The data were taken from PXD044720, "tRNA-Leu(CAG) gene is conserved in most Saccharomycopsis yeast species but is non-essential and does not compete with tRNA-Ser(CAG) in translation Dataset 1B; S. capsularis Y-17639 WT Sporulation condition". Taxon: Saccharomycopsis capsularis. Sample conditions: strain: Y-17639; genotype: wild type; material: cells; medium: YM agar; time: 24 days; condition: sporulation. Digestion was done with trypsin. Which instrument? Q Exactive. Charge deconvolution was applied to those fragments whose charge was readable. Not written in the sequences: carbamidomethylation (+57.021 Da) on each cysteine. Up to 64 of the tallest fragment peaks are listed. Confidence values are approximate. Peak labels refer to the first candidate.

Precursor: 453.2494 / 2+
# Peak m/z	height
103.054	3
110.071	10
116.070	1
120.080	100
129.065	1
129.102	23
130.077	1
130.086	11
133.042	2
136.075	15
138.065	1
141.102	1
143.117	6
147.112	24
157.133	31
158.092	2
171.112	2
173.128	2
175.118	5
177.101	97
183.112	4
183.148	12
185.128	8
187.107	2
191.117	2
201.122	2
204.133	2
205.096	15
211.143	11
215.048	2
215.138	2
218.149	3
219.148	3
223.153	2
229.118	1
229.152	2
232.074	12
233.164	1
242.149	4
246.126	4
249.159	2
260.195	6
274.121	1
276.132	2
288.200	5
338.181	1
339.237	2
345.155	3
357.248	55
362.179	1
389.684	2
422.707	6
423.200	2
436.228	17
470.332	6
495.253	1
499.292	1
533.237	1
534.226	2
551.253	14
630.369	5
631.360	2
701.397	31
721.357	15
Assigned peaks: {"147.112": "y1", "260.195": "y2", "357.248": "y3", "470.332": "y4", "701.397": "y6", "205.096": "b2", "276.132": "b3", "129.102": "y1-H2O", "130.086": "y1-NH3", "339.237": "y3-H2O", "177.101": "a2", "183.148": "int(IP-CO)", "211.143": "int(IP)", "232.074": "int(AC)", "246.126": "int(CI-CO)", "274.121": "int(CI)", "345.155": "int(ACI)", "120.080": "F immonium", "133.042": "C(cam) immonium"}
Candidate: GFACIPLK (98%)
Modified residues: only the fixed ones; Formula: C42H68N10O10S; Bond coverage: 6 of 7; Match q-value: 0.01; Protein match: Fatty acid synthase subunit beta (DASC09_062620, A0AAV5QXV4)